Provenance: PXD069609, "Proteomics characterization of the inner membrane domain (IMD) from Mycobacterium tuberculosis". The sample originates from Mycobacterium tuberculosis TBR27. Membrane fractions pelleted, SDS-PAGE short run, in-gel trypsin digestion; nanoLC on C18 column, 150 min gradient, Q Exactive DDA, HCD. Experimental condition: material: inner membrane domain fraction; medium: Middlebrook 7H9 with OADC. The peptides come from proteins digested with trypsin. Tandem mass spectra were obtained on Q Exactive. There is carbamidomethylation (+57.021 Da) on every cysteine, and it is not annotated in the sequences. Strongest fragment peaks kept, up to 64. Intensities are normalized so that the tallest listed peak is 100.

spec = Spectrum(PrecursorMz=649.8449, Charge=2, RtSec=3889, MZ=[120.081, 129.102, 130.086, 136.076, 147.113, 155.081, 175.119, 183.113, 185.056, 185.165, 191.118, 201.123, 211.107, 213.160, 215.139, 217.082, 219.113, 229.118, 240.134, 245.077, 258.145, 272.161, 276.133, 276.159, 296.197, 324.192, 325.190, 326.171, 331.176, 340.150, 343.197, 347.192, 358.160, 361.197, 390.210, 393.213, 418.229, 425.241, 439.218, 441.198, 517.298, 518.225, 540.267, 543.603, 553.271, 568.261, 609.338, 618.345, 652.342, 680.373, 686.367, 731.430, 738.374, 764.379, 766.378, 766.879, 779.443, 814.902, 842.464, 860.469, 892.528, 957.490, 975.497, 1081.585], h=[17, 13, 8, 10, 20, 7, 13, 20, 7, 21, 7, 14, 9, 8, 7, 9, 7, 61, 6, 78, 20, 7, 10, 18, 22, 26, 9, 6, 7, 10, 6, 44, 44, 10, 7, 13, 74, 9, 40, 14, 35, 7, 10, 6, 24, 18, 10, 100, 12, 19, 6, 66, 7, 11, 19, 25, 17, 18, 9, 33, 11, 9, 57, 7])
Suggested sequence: [Gln->pyro-Glu]-QVIDELTVAAEK (firm)
Calculated mass: 1297.6765 Da
Explained intensity: 72%
Bond coverage: 9 of 11
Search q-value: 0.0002
Precursor neutral mass: 1297.675 Da
Matched peaks:
  147.113 y1
  347.192 y3
  418.229 y4
  517.298 y5
  618.345 y6
  731.430 y7
  860.469 y8
  975.497 y9
  211.107 b2
  324.192 b3
  439.218 b4
  568.261 b5
  129.102 y1-H2O
  130.086 y1-NH3
  258.145 y2-H2O
  842.464 y8-H2O
  957.490 y9-H2O
  764.379 b7-H2O
  183.113 a2
  296.197 a3
  540.267 a5
  185.165 internal VI-CO
  201.123 internal TV
  213.160 internal VI
  215.139 internal LT
  217.082 internal DE-CO
  229.118 internal ID
  245.077 internal DE
  272.161 internal TVA
  340.150 internal IDE-H2O
  343.197 internal TVAA
  358.160 internal IDE
  325.190 b3 M+1